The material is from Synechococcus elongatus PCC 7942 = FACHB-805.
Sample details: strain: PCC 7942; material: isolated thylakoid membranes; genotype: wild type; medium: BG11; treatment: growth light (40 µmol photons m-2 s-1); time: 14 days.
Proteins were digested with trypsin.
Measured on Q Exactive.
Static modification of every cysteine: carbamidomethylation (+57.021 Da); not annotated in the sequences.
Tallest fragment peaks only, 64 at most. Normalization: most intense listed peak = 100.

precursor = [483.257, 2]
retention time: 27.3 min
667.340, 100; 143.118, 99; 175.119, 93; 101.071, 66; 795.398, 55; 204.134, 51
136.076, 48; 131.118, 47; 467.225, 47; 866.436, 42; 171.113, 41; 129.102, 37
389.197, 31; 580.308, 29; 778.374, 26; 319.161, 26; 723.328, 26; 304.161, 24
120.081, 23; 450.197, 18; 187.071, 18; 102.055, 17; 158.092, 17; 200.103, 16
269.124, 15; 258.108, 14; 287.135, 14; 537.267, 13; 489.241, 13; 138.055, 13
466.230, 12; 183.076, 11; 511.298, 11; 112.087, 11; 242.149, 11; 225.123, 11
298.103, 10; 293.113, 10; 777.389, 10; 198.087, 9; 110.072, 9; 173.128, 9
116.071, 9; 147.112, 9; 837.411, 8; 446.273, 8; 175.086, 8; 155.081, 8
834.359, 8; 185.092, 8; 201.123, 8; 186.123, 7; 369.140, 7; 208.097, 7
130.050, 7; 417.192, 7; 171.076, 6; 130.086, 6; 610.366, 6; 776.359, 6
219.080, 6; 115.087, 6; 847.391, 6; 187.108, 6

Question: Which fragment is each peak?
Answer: y1 +R = 175.119, y2 +E = 304.161, y3 +Y = 467.225, y4 +L = 580.308, y5 +S = 667.340, y6 +Q = 795.398, y7 +A = 866.436, b2 +VA = 171.113, y1-NH3 = 158.092, y2-NH3 = 287.135, y3-NH3 = 450.197, y6-H2O = 777.389, y6-NH3 = 778.374, y6-H2O²⁺ = 389.197, a2 = 143.118, internal-SL-CO = 173.128, internal-AQ = 200.103, internal-SL = 201.123, internal-YE = 293.113, imm(Q) = 101.071, imm(E) = 102.055, imm(R-NH3) = 112.087, imm(Y) = 136.076

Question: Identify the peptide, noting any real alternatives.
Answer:
1) VAQSLYER 0.99